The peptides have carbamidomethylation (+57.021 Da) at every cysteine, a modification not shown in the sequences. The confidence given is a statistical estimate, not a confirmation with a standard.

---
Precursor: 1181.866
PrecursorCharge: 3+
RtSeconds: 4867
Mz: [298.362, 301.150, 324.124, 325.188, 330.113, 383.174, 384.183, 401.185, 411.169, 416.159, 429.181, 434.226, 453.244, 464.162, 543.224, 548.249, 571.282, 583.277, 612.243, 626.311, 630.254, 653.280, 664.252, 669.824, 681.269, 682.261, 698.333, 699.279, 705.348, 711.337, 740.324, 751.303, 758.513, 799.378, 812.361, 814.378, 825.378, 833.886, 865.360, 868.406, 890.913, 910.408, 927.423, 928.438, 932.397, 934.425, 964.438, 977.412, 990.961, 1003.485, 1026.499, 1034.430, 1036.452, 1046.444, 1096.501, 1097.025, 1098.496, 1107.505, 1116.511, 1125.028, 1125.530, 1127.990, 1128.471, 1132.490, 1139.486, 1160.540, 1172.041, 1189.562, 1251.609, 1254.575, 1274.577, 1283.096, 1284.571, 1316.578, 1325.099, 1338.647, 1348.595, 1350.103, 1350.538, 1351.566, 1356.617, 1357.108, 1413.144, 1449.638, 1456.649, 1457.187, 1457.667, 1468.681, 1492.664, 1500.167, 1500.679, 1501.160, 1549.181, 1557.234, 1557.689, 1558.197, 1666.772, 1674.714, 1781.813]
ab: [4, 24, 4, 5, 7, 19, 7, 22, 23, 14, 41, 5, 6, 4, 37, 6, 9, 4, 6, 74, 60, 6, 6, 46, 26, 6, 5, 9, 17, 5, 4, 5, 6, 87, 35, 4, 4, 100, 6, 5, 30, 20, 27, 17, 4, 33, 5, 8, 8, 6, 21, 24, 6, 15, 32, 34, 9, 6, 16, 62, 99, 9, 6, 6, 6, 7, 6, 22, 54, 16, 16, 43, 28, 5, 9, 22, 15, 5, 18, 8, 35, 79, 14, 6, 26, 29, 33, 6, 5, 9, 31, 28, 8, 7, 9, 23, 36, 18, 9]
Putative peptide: Q(+0.98)MSVNSSIMGMQGPNLSNPCASPQVQPMHSEAK
Certainty: 98%
Other candidates: none close
Share of listed intensity explained: 57%; Neutral mass: 3542.576 Da
Peak labels:
mz,ion
301.150,SVN internal
325.188,PNL internal
330.113,b3-H2O
416.159,PCAS internal
429.181,b4-H2O
434.226,y4
453.244,PQVQ internal
543.224,b5-H2O
571.282,y5
626.311,y11^2
630.254,b6-H2O
669.824,y12^2
705.348,y13^2
799.378,y7
825.378,y15-NH3^2
833.886,y15^2
890.913,y16^2
910.408,y8-NH3
927.423,y8
934.425,y17^2
990.961,y18^2
1026.499,y9
1036.452,b10
1096.501,y20^2
1116.511,y21-NH3^2
1125.028,y21^2
1125.530,y21^2 iso1
1251.609,y11
1254.575,y23^2
1274.577,y24-NH3^2
1283.096,y24^2
1338.647,y12
1348.595,y25^2
1449.638,b14
1549.181,y29^2
1666.772,y15

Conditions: Sample organism: Homo sapiens. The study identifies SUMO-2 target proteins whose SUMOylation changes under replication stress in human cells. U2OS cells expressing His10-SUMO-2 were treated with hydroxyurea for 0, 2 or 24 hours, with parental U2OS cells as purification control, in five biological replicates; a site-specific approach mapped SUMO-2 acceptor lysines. Enzyme used for proteolysis: trypsin. The data were collected using HCD fragmentation.